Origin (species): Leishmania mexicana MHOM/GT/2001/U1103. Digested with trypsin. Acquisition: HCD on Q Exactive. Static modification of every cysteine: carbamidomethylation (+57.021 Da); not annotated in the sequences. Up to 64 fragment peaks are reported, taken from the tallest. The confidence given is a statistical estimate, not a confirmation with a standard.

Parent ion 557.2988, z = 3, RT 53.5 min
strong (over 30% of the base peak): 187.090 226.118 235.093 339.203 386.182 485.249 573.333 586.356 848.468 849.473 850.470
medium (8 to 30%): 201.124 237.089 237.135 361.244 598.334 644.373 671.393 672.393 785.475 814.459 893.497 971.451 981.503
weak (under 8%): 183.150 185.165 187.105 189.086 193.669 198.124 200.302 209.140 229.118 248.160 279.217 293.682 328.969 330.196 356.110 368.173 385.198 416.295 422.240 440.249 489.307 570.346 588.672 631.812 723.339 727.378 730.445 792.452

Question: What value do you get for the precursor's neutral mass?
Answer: 1668.875 Da, where the mass equals 3 times (m/z − 1.00728).

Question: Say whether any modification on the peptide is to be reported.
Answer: No.

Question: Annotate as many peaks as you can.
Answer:
y2 248.16
y3 361.24
y4 489.31
y5 586.36
y5++ 293.68
y7 814.46
b3 386.18
b4 485.25
b5 598.33
b6 727.38
b8 971.45
b3-H2O 368.17
int LPQ 339.20
int PQLT 440.25

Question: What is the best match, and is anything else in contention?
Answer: TFHVIEEDLPQLTK (confident)

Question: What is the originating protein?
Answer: Uncharacterized protein (LMXM_25_0600, E9AXD7), residues 370 to 383.